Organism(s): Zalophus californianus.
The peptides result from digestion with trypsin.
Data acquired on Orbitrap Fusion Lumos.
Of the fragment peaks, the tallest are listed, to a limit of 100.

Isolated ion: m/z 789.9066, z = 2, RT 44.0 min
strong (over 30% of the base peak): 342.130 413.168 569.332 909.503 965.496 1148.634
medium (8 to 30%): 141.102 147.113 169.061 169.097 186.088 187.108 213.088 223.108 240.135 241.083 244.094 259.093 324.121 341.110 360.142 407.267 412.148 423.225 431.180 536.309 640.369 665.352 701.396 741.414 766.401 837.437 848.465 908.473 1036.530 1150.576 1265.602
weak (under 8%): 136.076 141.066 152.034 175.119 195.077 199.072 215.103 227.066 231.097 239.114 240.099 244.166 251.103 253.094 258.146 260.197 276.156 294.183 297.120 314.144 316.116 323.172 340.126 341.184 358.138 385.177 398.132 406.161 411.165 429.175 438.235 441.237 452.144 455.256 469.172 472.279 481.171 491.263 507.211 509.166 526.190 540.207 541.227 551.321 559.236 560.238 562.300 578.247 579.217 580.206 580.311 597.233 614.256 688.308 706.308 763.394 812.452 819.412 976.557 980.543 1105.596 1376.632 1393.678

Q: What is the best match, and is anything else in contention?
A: (+42.01)-SETAPAAPATAPPVEK, probability 0.99

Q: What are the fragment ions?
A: 147.11 is y1 | 276.16 is y2 | 472.28 is y4 | 569.33 is y5 | 640.37 is y6 | 741.41 is y7 | 812.45 is y8 | 909.50 is y9 | 455.26 is y9^2 | 980.54 is y10 | 1148.63 is y12 | 259.09 is b2 | 360.14 is b3 | 431.18 is b4 | 258.15 is y2-18 | 551.32 is y5-18 | 241.08 is b2-18 | 342.13 is b3-18 | 413.17 is b4-18 | 231.10 is a2 | 141.10 is internal AP-28 | 169.10 is internal AP | 240.14 is internal APA | 294.18 is internal PPV | 341.18 is internal TAPA | 423.23 is internal PPVE | 438.24 is internal PATAP
Further peaks fit a co-eluting peptide: GQQDNAGAATEEFIK, charge 2, m/z 789.88; its peaks: 186.09 is b2 | 260.20 is y2 | 407.27 is y3 | 429.18 is b4 | 536.31 is y4 | 614.26 is b6 | 665.35 is y5 | 766.40 is y6 | 837.44 is y7 | 908.47 is y8 | 965.50 is y9 | 1036.53 is y10 | 1150.58 is y11 | 1265.60 is y12